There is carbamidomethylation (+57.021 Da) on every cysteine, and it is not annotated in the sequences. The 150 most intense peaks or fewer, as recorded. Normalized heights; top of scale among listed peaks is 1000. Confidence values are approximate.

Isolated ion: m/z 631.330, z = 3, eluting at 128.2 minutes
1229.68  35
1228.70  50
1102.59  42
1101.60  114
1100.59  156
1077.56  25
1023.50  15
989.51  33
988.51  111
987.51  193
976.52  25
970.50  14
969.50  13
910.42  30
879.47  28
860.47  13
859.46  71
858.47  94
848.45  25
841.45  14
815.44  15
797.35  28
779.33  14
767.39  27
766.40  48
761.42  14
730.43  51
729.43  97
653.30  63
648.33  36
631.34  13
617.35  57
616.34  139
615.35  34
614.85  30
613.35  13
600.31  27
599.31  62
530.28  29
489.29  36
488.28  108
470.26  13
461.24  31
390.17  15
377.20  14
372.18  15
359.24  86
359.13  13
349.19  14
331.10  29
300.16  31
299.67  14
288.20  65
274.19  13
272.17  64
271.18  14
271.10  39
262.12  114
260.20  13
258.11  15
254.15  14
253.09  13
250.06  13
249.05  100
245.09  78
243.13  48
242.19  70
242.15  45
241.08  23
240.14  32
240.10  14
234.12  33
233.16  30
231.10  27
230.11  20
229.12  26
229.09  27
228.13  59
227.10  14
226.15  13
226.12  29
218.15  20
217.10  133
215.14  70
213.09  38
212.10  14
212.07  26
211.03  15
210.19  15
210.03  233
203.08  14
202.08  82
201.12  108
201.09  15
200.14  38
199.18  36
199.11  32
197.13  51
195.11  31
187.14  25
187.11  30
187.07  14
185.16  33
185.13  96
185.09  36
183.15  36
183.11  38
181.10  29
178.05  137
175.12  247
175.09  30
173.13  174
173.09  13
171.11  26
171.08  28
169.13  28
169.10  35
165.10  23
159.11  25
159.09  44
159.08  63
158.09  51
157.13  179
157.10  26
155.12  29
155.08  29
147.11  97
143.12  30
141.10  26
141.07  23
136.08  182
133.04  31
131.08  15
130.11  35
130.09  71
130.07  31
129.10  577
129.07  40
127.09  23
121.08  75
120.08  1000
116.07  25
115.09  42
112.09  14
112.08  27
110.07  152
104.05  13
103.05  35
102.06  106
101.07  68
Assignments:
  175.12 y1
  288.20 y2
  359.24 y3
  488.28 y4
  616.34 y5
  729.43 y6
  858.47 y7
  987.51 y8
  1100.59 y9
  1228.70 y10
  614.85 y10 2+
  262.12 b2
  158.09 y1-NH3
  271.18 y2-NH3
  599.31 y5-NH3
  299.67 y5-H2O 2+
  300.16 y5-NH3 2+
  841.45 y7-NH3
  969.50 y8-H2O
  245.09 b2-NH3
  359.13 b3-H2O
  234.12 a2
  101.07 immonium Q
  102.06 immonium E
  112.09 immonium R-NH3
  120.08 immonium F
  121.08 immonium F M+1
  489.29 y4 M+1
  615.35 y10 2+ M+1
  617.35 y5 M+1
  730.43 y6 M+1
  988.51 y8 M+1
  989.51 y8 M+2
  1101.60 y9 M+1
  1102.59 y9 M+2
Best candidate: FNN[Deamidated]SSLKIEELQEALR (fairly confident)
Modified residues: deamidation on N3
Theoretical neutral mass: 1890.9687 Da
Backbone bonds with an ion: 11 of 15
Protein: Protein Hook homolog 3 (HOOK3, Q86VS8)
Position in protein: 576-591
Measured neutral mass: 1890.968 Da
Stretches of unproven order: F1-N2, N3-L6

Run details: Sample species: Homo sapiens. The sample: material: peripheral blood mononuclear cells; treatment: untreated control; extract: cytoplasmic proteins; method: LC-MS/MS, Q Exactive. Proteolytic enzyme: trypsin. The experiment used HCD for fragmentation.